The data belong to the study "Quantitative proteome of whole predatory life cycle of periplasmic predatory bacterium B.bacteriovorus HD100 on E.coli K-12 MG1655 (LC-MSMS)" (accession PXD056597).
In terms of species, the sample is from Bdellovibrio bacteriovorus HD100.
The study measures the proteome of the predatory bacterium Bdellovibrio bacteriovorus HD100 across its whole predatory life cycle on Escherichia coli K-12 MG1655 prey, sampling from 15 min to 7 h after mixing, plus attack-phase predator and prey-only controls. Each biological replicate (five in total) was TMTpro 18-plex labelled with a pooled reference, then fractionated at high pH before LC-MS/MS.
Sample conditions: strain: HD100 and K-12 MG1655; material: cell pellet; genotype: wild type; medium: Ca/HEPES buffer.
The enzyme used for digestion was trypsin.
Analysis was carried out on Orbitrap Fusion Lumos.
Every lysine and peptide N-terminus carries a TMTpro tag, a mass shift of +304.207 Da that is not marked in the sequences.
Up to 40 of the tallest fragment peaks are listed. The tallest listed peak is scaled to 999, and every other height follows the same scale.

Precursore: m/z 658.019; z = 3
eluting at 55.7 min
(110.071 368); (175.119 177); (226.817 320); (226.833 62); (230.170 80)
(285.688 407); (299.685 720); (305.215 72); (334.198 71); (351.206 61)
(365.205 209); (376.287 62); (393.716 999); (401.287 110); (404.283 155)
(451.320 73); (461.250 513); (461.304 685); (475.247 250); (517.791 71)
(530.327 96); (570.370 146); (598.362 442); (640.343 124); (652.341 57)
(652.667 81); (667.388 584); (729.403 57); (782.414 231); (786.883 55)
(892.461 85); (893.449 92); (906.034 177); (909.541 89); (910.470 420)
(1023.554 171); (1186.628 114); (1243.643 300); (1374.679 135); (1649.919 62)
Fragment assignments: 175.119 [y1] | 401.287 [y3] | 530.327 [y4] | 667.388 [y5] | 334.198 [y5++] | 782.414 [y6] | 910.470 [y7] | 1023.554 [y8] | 1186.628 [y9] | 1243.643 [y10] | 1374.679 [y11] | 404.283 [b1] | 461.304 [b2] | 598.362 [b3] | 299.685 [b3++] | 729.403 [b4] | 365.205 [b4++] | 393.716 [b5++] | 475.247 [b6++] | 892.461 [y7-H2O] | 893.449 [y7-NH3] | 376.287 [a1] | 570.370 [a3] | 652.341 [prec-NH3+++] | 110.071 [imm H] | 305.215 [intact tag]
Possible identities:
* VGHMGYIQDHELIR - very high
Mods: only the fixed ones
From protein: Aspartate aminotransferase (B9G79_11495, A0A1Z3N9M2)
Residues: 336-349
Species: Bdellovibrio bacteriovorus